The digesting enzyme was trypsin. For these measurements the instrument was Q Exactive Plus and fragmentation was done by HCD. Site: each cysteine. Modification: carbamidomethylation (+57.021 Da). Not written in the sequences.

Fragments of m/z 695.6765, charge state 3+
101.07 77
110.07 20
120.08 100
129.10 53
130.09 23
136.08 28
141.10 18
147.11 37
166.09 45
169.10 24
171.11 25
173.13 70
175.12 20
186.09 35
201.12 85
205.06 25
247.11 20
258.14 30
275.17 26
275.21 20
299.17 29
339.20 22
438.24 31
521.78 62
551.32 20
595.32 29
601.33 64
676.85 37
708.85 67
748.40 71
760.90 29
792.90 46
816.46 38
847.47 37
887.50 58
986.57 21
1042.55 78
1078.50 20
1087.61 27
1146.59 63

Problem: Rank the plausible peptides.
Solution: {"LGQSDPAPLQHQM[+15.9949]DIYQK": "99%"}

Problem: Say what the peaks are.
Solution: 101.07 imm(Q), 110.07 imm(H), 129.10 y1-18, 130.09 y1-17, 136.08 imm(Y), 147.11 y1, 171.11 b2, 258.14 y2-17, 275.17 y2, 299.17 b3, 339.20 int. PLQ, 438.24 y3, 551.32 y4, 676.85 y11-64(2+), 708.85 y11(2+), 760.90 y13-64(2+), 792.90 y13(2+), 1078.50 y8

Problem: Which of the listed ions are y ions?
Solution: y1, y2, y3, y4, y8, y11 and y13.